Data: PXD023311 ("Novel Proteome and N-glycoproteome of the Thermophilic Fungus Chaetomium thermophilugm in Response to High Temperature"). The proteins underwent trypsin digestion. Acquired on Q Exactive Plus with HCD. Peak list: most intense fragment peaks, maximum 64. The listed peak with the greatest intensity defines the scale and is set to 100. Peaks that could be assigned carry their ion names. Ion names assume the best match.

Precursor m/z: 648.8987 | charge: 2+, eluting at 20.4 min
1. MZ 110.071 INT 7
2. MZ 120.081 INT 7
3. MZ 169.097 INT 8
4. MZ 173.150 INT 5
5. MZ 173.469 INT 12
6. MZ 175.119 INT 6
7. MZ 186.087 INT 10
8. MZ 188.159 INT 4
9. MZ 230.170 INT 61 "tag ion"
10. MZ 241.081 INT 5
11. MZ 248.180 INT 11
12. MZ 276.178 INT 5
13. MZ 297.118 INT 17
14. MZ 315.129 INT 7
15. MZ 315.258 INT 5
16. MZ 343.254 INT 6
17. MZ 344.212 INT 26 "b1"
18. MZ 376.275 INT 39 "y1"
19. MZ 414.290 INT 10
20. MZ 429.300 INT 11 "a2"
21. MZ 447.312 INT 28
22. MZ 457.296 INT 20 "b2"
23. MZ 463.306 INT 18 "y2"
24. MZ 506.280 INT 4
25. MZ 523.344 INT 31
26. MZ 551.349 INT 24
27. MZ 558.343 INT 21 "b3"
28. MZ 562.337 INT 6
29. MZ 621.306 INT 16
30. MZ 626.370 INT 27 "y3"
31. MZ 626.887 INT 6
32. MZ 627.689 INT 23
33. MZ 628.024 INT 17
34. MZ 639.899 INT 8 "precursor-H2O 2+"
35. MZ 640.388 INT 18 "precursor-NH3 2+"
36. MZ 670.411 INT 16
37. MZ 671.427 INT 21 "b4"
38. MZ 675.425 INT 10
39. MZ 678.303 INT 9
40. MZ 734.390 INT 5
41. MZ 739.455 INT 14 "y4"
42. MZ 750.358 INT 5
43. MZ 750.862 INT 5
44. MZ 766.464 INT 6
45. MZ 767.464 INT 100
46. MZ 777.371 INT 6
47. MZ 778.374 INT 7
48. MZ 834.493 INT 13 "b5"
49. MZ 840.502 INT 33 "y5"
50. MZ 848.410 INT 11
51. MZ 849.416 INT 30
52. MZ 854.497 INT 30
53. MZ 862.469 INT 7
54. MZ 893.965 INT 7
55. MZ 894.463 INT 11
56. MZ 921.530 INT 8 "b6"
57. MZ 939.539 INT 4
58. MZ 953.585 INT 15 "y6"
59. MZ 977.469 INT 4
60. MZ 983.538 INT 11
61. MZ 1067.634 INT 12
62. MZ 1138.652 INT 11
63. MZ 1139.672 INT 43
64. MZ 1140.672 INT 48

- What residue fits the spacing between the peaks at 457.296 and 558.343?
  Measured gap 101.047 versus residue mass 101.048: a match to threonine (T).

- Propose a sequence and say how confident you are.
  (tmt)-NITLYSK(tmt)
P(correct): 99%

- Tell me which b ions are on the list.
  b1, b2, b3, b4, b5 and b6.

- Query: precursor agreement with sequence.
  With a calculated m/z of 648.9000, the error comes to -2.0 ppm.